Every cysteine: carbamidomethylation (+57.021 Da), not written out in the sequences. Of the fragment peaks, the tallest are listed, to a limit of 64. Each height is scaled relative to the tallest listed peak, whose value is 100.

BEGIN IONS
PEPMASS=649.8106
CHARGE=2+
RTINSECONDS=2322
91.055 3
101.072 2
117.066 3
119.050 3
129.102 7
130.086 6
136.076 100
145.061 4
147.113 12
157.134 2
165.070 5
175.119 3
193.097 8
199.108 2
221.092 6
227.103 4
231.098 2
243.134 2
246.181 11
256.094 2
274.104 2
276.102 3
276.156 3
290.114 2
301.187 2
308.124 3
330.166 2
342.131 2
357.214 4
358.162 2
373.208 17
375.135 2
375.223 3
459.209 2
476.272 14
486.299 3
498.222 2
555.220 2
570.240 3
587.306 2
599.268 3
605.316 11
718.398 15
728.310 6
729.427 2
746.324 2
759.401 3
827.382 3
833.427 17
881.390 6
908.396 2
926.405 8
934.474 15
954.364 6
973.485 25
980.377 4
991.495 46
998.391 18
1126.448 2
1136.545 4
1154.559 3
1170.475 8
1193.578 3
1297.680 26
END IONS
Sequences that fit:
1) SGYGTDLETEVK (high)
Modifications: none | Chemical formula: C55H87N13O23 | Monoisotopic mass: 1297.6038 Da | Precursor error: +2.2 ppm | Matched intensity: 68% | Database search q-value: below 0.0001 | Protein: Imidazolonepropionase (hutI, A0A0B7H2H9) | Protein positions: 151-162 | Precursor neutral mass: 1297.607 Da | Order taken from the database: S1-G2
Annotated peaks: 147.113 is y1+, 246.181 is y2+, 375.223 is y3+, 476.272 is y4+, 605.316 is y5+, 718.398 is y6+, 833.427 is y7+, 934.474 is y8+, 991.495 is y9+, 1154.559 is y10+, 145.061 is b2+, 308.124 is b3+, 129.102 is y1-H2O+, 130.086 is y1-NH3+, 357.214 is y3-H2O+, 587.306 is y5-H2O+, 973.485 is y9-H2O+, 1136.545 is y10-H2O+, 1193.578 is y11-H2O+, 290.114 is b3-H2O+, 117.066 is a2+, 193.097 is internal GY-CO, 221.092 is internal GY, 231.098 is internal ET, 243.134 is internal LE, 256.094 is internal GTD-H2O, 274.104 is internal GTD, 330.166 is internal TDL, 358.162 is internal DLE, 459.209 is internal TDLE, 136.076 is imm Y

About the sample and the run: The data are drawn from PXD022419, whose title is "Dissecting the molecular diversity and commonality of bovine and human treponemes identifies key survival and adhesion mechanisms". The sample: organism: Treponema phagedenis; material: cell pellet. Cleaved with trypsin. Data acquired on Q Exactive.